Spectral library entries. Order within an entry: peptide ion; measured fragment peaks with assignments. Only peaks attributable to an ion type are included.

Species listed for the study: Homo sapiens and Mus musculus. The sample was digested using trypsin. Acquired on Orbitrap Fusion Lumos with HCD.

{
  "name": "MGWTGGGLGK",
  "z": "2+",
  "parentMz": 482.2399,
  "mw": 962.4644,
  "masses": [147.113, 159.092, 161.074, 189.069, 204.134, 244.108, 374.240, 375.149, 379.696, 388.209, 431.262, 488.283, 589.331, 775.410, 814.420, 832.431],
  "heights": [15, 72, 5, 14, 14, 9, 5, 11, 18, 6, 10, 55, 93, 32, 8, 100],
  "assignment": ["y1", "imm W", "a2", "b2", "y2", "int. GW", "y4", "b3", "y8-NH3++", "y8++", "y5", "y6", "y7", "y8", "y9-H2O", "y9"]
}
Confidence in the match: 99%

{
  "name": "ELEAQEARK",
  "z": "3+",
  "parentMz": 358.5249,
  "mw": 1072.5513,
  "masses": [147.113, 200.103, 215.139, 225.123, 303.214, 307.174, 307.667, 316.180, 351.698, 374.251, 407.214, 416.219, 485.283, 503.293, 614.325, 631.351, 702.388],
  "heights": [18, 18, 41, 16, 15, 32, 65, 12, 33, 57, 69, 15, 12, 100, 36, 44, 21],
  "assignment": ["y1", "int. AQ", "a2", "b2-H2O", "y2", "y5-H2O++", "y5-NH3++", "y5++", "y6++", "y3", "y7-H2O++", "y7++", "y4-H2O", "y4", "y5-NH3", "y5", "y6"]
}
Confidence in the match: 99%

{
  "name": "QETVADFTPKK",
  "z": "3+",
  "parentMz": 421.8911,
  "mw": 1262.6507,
  "masses": [147.113, 173.128, 187.071, 201.123, 226.155, 230.114, 240.098, 241.082, 258.109, 275.208, 301.687, 310.692, 341.146, 342.130, 354.250, 368.205, 372.261, 403.724, 440.214, 473.308, 511.251, 602.366, 620.376, 626.277, 717.392, 735.403, 773.346, 788.429, 806.439],
  "heights": [19, 59, 11, 17, 56, 8, 9, 17, 8, 13, 9, 9, 14, 15, 9, 8, 100, 24, 25, 37, 16, 13, 35, 53, 8, 46, 9, 9, 66],
  "assignment": ["y1", "int. TV-CO", "int. AD", "int. TV", "int. PK", "a2", "b2-H2O", "b2-NH3", "b2", "y2", "y5-H2O++", "y5++", "b3-H2O", "b3-NH3", "y3-H2O", "y6++", "y3", "y7++", "b4-H2O", "y4", "b5-H2O", "y5-H2O", "y5", "b6-H2O", "y6-H2O", "y6", "b7-H2O", "y7-H2O", "y7"]
}
Confidence in the match: 99%